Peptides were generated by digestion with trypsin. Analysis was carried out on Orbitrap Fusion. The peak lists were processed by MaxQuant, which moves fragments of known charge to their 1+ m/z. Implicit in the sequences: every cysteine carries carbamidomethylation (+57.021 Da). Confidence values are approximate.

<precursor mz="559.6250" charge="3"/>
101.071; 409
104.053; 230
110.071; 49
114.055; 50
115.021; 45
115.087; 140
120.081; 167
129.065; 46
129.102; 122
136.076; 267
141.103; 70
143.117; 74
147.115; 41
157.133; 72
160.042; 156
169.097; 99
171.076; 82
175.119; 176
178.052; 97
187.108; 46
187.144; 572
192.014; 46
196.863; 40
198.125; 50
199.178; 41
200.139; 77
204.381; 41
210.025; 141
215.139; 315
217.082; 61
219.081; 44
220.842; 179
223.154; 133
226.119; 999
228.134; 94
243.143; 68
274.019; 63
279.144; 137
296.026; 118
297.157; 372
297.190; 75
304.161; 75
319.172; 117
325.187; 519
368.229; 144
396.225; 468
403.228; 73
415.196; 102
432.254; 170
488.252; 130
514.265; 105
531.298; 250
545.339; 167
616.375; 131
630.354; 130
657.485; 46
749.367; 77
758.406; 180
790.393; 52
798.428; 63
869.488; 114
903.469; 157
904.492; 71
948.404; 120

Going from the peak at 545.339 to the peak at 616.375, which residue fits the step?
Here the gap is 71.036, a match for alanine (A) with its residue mass of 71.037.

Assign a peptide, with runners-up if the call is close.
APYREDSELAILSGR - confident, 99%

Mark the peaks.
mz,ion
136.08,immonium Y
175.12,y1
432.25,y4
545.34,y5
616.38,y6
948.40,b8
319.17,y3
169.10,b2
304.16,a3
141.10,a2

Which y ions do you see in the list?
y1, y3, y4, y5 and y6.

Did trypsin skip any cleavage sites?
No cut occurred after R4, so the count is 1.

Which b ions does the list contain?
b2 and b8.

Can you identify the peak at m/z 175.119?
m/z 175.119 represents y1, namely the last residue (R), charge 1+.